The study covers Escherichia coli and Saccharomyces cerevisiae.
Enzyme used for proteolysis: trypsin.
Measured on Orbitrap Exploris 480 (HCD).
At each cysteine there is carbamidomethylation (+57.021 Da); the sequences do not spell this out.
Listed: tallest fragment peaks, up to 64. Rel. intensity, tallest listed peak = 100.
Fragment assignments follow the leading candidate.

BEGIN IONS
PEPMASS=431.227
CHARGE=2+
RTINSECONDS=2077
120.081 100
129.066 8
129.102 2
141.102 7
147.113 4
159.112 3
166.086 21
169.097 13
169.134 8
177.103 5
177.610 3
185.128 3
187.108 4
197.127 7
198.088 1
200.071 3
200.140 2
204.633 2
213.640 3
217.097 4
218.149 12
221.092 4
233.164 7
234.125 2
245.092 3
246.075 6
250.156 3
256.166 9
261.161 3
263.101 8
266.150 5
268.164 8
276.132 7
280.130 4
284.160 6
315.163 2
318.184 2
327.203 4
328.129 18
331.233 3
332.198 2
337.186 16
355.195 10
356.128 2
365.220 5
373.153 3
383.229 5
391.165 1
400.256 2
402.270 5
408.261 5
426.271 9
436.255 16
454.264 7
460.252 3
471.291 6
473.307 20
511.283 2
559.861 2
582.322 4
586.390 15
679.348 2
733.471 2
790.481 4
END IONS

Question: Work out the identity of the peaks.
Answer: [(120.081, "imm. F"), (166.086, "y1"), (436.255, "b5-H2O"), (337.186, "b4-H2O"), (169.097, "b2"), (355.195, "b4"), (426.271, "a5"), (268.164, "b3"), (263.101, "y2-NH3"), (169.134, "int PV-CO"), (141.102, "a2"), (454.264, "b5"), (197.127, "int PV"), (284.160, "int PVS"), (266.150, "int PVS-H2O"), (383.229, "int PVSV"), (187.108, "int VS"), (582.322, "b6"), (327.203, "a4"), (280.130, "y2"), (250.156, "b3-H2O"), (159.112, "int VS-CO"), (511.283, "int PVSVQ"), (315.163, "int SVQ"), (391.165, "y3-NH3")]

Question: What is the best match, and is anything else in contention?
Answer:
1) APVSVQNF: very high

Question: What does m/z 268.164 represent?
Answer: The ion b3 accounts for m/z 268.164: the first 3 residues (APV), charge 1+.

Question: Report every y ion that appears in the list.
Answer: y1 and y2.

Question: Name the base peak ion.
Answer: The ion observed at m/z 120.081 is imm. F. It represents the immonium ion of phenylalanine.

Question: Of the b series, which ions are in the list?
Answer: b2, b3, b4, b5 and b6.